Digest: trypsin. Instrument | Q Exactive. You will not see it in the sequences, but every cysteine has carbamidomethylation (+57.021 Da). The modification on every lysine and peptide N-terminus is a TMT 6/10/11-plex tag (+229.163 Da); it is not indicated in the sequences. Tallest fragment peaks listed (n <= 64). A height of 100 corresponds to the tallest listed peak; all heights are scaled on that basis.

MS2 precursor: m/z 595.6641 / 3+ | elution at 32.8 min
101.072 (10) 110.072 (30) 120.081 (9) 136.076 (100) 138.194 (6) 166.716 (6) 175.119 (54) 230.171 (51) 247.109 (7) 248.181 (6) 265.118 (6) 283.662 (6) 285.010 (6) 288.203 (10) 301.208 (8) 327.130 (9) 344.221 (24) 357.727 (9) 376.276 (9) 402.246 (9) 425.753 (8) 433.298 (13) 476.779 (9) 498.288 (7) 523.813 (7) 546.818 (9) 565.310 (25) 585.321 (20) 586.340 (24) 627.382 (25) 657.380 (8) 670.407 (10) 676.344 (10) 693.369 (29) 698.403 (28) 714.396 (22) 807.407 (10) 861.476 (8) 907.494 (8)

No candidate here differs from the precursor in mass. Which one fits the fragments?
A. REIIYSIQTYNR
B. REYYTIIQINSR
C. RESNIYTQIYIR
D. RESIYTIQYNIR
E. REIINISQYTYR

D, namely RESIYTIQYNIR.

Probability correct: 99%
Fragment ions: {"101.07": "imm. Q", "136.08": "imm. Y", "175.12": "y1+", "230.17": "intact tag", "247.11": "YT-H2O internal", "265.12": "YT internal", "288.20": "y2+", "402.25": "y3+", "498.29": "b2-NH3+", "546.82": "b7++", "565.31": "y4+", "585.32": "b3-NH3+", "676.34": "y5-NH3+", "693.37": "y5+", "698.40": "b4-NH3+", "861.48": "b5-NH3+", "907.49": "y7+"}